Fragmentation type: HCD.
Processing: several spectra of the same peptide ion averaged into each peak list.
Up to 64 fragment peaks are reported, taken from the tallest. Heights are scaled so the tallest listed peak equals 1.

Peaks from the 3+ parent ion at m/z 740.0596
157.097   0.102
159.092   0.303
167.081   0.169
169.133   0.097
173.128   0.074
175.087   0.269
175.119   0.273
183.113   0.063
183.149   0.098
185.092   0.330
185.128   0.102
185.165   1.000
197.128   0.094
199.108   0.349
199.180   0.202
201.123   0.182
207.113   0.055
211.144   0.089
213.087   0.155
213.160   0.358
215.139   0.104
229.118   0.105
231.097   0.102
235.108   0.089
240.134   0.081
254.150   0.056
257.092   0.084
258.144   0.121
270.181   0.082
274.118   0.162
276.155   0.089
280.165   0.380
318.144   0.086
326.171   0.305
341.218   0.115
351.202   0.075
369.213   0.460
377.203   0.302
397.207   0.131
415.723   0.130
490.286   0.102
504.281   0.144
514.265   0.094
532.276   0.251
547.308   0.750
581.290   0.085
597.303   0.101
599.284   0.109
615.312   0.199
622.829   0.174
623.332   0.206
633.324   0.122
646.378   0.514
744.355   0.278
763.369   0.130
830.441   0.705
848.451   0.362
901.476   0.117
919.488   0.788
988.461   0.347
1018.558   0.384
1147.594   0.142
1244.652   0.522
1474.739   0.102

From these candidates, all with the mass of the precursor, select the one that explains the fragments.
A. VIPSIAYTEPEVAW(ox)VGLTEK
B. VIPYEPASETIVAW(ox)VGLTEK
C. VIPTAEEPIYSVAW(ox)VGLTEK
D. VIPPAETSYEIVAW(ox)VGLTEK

Which one? A, VIPSIAYTEPEVAW(ox)VGLTEK. Matched ions (b and y): 13 for A, 9 for B, 9 for C and 9 for D.

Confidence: 0.99
Assigned peaks: y2 +EK at 276.155 | y3 +T at 377.203 | y4 +L at 490.286 | y5 +G at 547.308 | y6 +V at 646.378 | y7 +W(ox) at 848.451 | y8 +A at 919.488 | y9 +V at 1018.558 | y10 +E at 1147.594 | y11 +P at 1244.652 | y11++ at 622.829 | y13 +TE at 1474.739 | b2 +VI at 213.160 | y2-H2O at 258.144 | y7-H2O at 830.441 | y7-H2O++ at 415.723 | y8-H2O at 901.476 | a2 at 185.165 | internal VG at 157.097 | internal PS-H2O at 167.081 | internal SI-CO at 173.128 | internal SI-H2O at 183.113 | internal IP-CO at 183.149 | internal PS at 185.092 | internal IA at 185.128 | internal LT-H2O at 197.128 | internal SI at 201.123 | internal AY-CO at 207.113 | internal IP at 211.144 | internal TE-H2O at 213.087 | internal LT at 215.139 | internal EV at 229.118 | internal TE at 231.097 | internal AY at 235.108 | internal VGL at 270.181 | internal AW(ox) at 274.118 | internal PEV at 326.171 | internal PSIA at 369.213 | internal PEVA at 397.207 | internal PSIAY at 532.276 | internal PEVAW(ox) at 599.284 | internal PSIAYT at 633.324 | imm(W) at 159.092 | y11++ iso1 at 623.332